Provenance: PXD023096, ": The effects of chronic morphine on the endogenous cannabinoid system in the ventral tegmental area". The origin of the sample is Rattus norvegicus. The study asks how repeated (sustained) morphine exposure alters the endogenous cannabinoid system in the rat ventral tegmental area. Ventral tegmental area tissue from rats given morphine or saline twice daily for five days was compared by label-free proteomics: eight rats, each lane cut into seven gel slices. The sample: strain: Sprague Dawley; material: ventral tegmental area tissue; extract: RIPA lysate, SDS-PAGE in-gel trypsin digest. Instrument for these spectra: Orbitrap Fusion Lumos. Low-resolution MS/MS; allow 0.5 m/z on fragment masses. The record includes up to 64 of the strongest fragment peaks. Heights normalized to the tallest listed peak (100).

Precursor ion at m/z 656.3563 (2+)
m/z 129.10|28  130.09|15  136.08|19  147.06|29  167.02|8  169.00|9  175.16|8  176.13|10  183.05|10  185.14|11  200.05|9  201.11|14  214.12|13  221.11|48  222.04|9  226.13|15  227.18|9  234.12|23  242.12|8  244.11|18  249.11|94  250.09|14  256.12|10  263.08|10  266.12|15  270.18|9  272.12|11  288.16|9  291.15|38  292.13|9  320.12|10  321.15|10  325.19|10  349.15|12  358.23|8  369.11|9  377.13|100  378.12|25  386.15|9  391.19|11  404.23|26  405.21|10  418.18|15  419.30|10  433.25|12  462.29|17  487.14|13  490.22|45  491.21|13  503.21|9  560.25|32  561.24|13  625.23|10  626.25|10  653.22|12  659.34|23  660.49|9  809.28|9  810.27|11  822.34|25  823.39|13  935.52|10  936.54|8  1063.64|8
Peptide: [Ammonia-loss]-QHQLYVGVLGSK (confidence 99%)
Modifications: ammonia loss on the N-terminus | Molecular formula: C60H94N16O17 | Backbone bonds with an ion: 10 of 11 | Source protein: N(G),N(G)-dimethylarginine dimethylaminohydrolase 1 (Ddah1, O08557) | Precursor neutral mass: 1310.698 Da
Peak annotations:
m/z 129.10|28(y(1)-H2O)  130.09|15(?)  136.08|19(immonium Y)  147.06|29(y(1))  167.02|8(?)  169.00|9(?)  175.16|8(?)  176.13|10(?)  183.05|10(?)  185.14|11(?)  200.05|9(?)  201.11|14(?)  214.12|13(?)  221.11|48(a(2))  222.04|9(?)  226.13|15(?)  227.18|9(?)  234.12|23(y(2))  242.12|8(?)  244.11|18(?)  249.11|94(b(2))  250.09|14(?)  256.12|10(?)  263.08|10(?)  266.12|15(?)  270.18|9(?)  272.12|11(?)  288.16|9(?)  291.15|38(y(3))  292.13|9(?)  320.12|10(?)  321.15|10(?)  325.19|10(?)  349.15|12(a(3))  358.23|8(?)  369.11|9(?)  377.13|100(b(3))  378.12|25(b(3) isotope)  386.15|9(?)  391.19|11(?)  404.23|26(y(4))  405.21|10(?)  418.18|15(?)  419.30|10(?)  433.25|12(?)  462.29|17(a(4))  487.14|13(?)  490.22|45(b(4))  491.21|13(b(4) isotope)  503.21|9(y(5))  560.25|32(y(6))  561.24|13(y(6) isotope)  625.23|10(a(5))  626.25|10(?)  653.22|12(b(5))  659.34|23(y(7))  660.49|9(y(7) isotope)  809.28|9(b(7))  810.27|11(?)  822.34|25(y(8))  823.39|13(y(8) isotope)  935.52|10(y(9))  936.54|8(?)  1063.64|8(y(10))